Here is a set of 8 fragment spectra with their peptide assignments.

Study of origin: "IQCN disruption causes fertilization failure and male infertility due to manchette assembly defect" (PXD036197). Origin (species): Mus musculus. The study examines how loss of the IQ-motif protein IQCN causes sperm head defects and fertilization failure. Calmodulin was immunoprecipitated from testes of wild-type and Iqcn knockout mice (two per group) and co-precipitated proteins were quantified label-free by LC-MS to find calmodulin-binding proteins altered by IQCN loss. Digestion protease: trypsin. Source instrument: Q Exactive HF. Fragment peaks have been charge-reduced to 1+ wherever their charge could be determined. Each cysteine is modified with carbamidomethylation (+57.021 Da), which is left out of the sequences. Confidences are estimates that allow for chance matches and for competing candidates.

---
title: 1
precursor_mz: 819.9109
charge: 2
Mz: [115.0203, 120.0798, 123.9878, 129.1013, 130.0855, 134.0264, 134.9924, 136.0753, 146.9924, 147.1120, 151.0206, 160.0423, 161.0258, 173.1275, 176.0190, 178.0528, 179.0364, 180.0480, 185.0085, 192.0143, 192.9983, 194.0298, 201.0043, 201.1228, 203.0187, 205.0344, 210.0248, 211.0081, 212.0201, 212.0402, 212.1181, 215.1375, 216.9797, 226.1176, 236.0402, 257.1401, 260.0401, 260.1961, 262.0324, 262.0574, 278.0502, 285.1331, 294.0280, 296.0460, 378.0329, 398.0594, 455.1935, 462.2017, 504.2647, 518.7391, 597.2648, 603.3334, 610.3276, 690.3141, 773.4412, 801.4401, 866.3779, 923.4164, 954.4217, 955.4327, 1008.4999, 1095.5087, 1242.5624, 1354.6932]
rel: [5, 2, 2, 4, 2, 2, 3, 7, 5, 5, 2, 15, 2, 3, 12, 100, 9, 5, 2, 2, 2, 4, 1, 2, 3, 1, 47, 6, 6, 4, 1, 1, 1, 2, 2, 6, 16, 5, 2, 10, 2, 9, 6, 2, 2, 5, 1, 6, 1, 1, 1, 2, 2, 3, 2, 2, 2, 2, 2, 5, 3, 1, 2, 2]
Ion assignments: 147.1120: y1, 260.1961: y2, 504.2647: y4, 603.3334: y5, 773.4412: y7, 1354.6932: y12, 285.1331: b2, 866.3779: b7, 462.2017: b8++, 518.7391: b9++, 690.3141: b12++, 129.1013: y1-H2O, 130.0855: y1-NH3, 257.1401: a2, 120.0798: imm(F)
Proposed sequence: HFSEDHLGIVEDIK
Probability correct: 90%

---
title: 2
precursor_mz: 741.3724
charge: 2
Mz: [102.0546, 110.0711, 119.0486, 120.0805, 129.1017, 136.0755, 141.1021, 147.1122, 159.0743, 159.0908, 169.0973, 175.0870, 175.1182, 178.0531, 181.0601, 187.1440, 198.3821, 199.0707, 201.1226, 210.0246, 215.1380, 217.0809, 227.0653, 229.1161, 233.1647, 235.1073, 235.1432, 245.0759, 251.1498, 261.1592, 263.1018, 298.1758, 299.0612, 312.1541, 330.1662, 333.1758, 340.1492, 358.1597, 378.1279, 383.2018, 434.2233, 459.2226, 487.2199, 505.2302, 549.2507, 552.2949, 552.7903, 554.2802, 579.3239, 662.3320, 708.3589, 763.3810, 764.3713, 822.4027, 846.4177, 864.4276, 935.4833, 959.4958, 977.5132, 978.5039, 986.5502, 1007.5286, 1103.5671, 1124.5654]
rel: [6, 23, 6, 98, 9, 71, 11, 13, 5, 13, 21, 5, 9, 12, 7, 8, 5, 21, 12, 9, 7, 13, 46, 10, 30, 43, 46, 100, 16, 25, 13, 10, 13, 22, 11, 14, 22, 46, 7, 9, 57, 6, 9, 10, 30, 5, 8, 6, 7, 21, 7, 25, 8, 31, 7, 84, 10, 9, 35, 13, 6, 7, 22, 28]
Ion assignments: 147.1122: y1, 333.1758: y3, 434.2233: y4, 549.2507: y5, 662.3320: y6, 763.3810: y7, 864.4276: y8, 977.5132: y9, 245.0759: b2, 358.1597: b3, 505.2302: b4, 129.1017: y1-H2O, 846.4177: y8-H2O, 959.4958: y9-H2O, 554.2802: y10-NH3++, 227.0653: b2-H2O, 340.1492: b3-H2O, 487.2199: b4-H2O, 102.0546: a1, 217.0809: a2, 330.1662: a3, 159.0743: TG internal, 187.1440: LT-CO internal, 201.1226: DI-CO internal, 215.1380: LT internal, 229.1161: DI internal, 233.1647: IF-CO internal, 261.1592: IF internal, 120.0805: imm(F)
Proposed sequence: EDIFLTTIDTGEK
Probability correct: 99%

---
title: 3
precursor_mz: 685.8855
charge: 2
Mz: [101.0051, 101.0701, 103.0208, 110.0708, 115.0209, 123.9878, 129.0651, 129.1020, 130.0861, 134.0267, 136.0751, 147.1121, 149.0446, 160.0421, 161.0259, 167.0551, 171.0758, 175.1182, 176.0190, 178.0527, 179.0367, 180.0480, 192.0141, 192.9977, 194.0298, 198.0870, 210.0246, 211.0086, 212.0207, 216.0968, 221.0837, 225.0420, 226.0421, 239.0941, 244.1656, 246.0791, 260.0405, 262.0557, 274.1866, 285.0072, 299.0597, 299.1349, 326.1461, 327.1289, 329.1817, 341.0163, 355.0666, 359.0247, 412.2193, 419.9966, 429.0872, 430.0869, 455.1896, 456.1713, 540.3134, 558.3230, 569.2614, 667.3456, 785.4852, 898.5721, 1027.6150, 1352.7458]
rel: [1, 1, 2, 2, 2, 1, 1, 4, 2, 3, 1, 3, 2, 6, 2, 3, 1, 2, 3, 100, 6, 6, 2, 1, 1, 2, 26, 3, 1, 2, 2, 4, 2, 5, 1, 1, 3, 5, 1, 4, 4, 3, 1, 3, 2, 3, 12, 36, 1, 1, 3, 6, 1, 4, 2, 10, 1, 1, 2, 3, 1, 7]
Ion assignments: 147.1121: y1, 558.3230: y6, 785.4852: y8, 898.5721: y9, 1027.6150: y10, 216.0968: b2, 129.1020: y1-H2O, 130.0861: y1-NH3, 540.3134: y6-H2O, 198.0870: b2-H2O, 326.1461: b4-H2O, 327.1289: b4-NH3, 455.1896: b5-H2O, 456.1713: b5-NH3, 569.2614: b6-NH3, 667.3456: b7-H2O, 101.0701: a1
Proposed sequence: QSGAELVKPGASVK
Probability correct: 90%

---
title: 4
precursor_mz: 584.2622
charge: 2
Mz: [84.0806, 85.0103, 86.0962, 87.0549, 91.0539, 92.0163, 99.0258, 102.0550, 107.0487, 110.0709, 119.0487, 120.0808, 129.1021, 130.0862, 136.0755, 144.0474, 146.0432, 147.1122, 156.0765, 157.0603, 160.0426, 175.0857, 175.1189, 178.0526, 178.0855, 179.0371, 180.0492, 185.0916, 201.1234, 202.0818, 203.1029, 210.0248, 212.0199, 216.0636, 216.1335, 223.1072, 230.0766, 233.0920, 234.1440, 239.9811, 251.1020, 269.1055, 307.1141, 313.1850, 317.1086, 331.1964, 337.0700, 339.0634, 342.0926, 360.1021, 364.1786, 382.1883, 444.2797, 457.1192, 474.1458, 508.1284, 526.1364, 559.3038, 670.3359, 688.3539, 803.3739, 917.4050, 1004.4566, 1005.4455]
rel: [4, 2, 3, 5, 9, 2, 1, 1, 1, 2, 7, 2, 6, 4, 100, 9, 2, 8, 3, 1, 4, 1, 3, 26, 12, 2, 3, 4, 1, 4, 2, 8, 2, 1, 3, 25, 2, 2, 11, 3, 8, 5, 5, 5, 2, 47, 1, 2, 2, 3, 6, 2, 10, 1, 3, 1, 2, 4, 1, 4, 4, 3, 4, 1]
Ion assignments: 147.1122: y1, 234.1440: y2, 331.1964: y3, 444.2797: y4, 559.3038: y5, 688.3539: y6, 803.3739: y7, 1004.4566: y9, 251.1020: b2, 129.1021: y1-H2O, 130.0862: y1-NH3, 216.1335: y2-H2O, 313.1850: y3-H2O, 670.3359: y6-H2O, 233.0920: b2-H2O, 223.1072: a2, 185.0916: PS internal, 202.0818: SN internal, 230.0766: ND internal, 317.1086: SND internal, 342.0926: DED-H2O internal, 360.1021: DED internal, 474.1458: NDED internal, 84.0806: imm(K-NH3), 86.0962: imm(L/I), 87.0549: imm(N), 102.0550: imm(E), 136.0755: imm(Y)
Proposed sequence: YSNDEDLPSK
Probability correct: 99%

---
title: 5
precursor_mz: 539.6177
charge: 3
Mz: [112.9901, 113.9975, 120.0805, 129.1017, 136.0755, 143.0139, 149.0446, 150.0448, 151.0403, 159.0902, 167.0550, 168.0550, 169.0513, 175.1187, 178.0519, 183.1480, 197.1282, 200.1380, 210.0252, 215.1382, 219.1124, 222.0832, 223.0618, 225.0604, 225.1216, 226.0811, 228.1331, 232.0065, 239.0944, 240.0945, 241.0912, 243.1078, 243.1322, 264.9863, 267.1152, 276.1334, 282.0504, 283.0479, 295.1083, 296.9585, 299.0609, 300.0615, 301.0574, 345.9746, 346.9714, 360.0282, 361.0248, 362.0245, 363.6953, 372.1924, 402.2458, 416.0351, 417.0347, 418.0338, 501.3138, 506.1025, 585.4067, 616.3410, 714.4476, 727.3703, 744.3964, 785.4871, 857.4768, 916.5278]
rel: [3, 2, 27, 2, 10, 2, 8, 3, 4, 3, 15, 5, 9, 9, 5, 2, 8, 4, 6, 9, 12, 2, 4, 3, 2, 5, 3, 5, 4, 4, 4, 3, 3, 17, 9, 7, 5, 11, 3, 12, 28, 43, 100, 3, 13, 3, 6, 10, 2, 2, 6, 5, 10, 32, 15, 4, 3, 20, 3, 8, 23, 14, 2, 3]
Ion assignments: 175.1187: y1, 402.2458: y3, 501.3138: y4, 616.3410: y5, 744.3964: y6, 857.4768: y7, 243.1322: b2, 727.3703: y6-NH3, 363.6953: y6-H2O++, 225.1216: b2-H2O, 372.1924: b3-H2O, 215.1382: a2, 120.0805: imm(F)
Proposed sequence: ELFQNQLQDVNLR
Probability correct: 99%

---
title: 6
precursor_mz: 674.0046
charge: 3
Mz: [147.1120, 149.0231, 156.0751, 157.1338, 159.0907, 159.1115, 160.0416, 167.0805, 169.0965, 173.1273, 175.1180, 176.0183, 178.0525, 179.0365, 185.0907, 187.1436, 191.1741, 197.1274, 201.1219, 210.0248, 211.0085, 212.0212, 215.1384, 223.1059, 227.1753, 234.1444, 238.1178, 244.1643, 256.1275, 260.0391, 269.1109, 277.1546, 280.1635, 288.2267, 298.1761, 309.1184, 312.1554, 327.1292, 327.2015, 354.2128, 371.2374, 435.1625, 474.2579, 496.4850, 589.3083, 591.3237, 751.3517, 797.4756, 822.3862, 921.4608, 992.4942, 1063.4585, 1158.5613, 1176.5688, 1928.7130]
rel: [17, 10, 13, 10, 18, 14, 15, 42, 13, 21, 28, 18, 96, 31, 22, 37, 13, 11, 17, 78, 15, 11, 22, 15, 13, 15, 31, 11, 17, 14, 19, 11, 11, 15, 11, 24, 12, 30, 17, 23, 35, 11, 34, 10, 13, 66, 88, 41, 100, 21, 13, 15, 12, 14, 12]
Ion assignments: 175.1180: y1, 371.2374: y3, 591.3237: y5, 751.3517: y6, 822.3862: y7, 921.4608: y8, 992.4942: y9, 1176.5688: y11, 354.2128: y3-NH3, 1158.5613: y11-H2O, 238.1178: PSA-H2O internal, 256.1275: PSA internal, 280.1635: PSL-H2O internal, 298.1761: PSL internal
Proposed sequence: LGMTGSPSLPSAVACGYPVR
Probability correct: 90%

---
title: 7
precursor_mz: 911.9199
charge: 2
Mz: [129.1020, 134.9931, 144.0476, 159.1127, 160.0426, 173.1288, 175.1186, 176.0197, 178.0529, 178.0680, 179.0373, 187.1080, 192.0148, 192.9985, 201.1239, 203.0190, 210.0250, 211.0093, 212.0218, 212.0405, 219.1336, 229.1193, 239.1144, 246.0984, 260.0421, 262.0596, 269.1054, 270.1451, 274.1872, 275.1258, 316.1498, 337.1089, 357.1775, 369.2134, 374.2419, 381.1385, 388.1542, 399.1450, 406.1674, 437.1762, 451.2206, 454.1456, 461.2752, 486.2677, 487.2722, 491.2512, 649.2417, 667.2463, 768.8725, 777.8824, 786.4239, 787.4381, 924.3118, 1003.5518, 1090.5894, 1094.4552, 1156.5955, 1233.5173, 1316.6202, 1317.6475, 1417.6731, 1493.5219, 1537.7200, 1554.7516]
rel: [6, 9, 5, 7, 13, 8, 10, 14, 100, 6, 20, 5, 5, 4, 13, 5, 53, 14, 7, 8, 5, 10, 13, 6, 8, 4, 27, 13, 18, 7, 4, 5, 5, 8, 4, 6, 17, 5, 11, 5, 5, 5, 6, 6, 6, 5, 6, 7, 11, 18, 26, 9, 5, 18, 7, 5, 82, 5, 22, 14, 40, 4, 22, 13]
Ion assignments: 175.1186: y1, 786.4239: y7, 1156.5955: y10, 1316.6202: y11, 1417.6731: y12, 1554.7516: y13, 777.8824: y13++, 269.1054: b2, 406.1674: b3, 667.2463: b5, 924.3118: b7, 1537.7200: y13-NH3, 768.8725: y13-H2O++, 388.1542: b3-H2O, 649.2417: b5-H2O, 399.1450: HTC internal
Proposed sequence: MHHTCPCLPGLACLR
Probability correct: 99%

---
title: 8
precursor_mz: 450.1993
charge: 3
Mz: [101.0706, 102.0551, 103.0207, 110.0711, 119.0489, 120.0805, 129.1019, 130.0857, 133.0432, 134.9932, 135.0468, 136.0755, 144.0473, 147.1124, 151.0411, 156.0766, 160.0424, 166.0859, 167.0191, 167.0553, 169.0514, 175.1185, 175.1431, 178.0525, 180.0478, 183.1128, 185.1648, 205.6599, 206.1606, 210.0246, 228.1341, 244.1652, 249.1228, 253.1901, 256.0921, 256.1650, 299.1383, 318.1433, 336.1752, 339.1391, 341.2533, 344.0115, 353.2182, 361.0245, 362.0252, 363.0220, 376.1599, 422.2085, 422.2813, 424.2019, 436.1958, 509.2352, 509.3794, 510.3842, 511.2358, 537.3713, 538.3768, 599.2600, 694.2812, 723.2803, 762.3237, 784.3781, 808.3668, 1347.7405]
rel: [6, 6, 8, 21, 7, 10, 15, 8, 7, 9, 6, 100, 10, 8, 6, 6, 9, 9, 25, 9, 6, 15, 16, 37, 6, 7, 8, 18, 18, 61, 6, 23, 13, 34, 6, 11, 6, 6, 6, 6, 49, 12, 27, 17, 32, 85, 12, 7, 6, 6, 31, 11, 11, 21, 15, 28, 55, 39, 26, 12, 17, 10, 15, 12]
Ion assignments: 175.1185: y1, 436.1958: y3, 599.2600: y4, 762.3237: y5, 102.0551: imm(E), 133.0432: imm(C(cam)), 136.0755: imm(Y)
Proposed sequence: AEDTGIYYCTR
Probability correct: 90%